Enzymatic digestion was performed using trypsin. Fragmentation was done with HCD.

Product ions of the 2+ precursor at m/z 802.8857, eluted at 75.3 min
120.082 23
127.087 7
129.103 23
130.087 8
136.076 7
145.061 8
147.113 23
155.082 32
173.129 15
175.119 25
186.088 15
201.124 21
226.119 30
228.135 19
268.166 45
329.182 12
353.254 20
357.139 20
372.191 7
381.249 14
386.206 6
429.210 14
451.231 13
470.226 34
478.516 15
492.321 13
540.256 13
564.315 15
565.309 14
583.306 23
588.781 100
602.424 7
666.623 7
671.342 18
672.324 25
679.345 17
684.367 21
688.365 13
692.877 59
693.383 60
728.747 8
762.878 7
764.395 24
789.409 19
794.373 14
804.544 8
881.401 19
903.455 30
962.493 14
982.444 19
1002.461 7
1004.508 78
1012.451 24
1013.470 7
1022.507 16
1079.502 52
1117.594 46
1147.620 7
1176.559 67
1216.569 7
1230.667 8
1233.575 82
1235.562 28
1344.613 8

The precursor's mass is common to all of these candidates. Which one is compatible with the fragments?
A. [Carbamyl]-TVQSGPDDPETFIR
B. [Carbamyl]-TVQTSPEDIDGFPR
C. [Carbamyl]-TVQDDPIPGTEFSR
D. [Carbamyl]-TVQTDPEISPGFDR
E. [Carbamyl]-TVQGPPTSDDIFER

(E)
Count of matched b and y ions: 4 for A, 4 for B, 4 for C, 4 for D and 15 for E.

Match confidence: very high
Matched peaks:
| m/z | ion |
|---|---|
| 588.781 | y(10) 2+ |
| 1233.575 | y(11) |
| 1176.559 | y(10) |
| 1079.502 | y(9) |
| 226.119 | b(2)-H2O |
| 175.119 | y(1) |
| 120.082 | imm(F) |
| 881.401 | y(7) |
| 982.444 | y(8) |
| 679.345 | y(5) |
| 564.315 | y(4) |
| 794.373 | y(6) |
| 429.210 | b(4) |
| 451.231 | y(3) |
| 540.256 | y(9) 2+ |
| 1344.613 | y(12)-NH3 |
| 145.061 | b(1) |
| 372.191 | b(3) |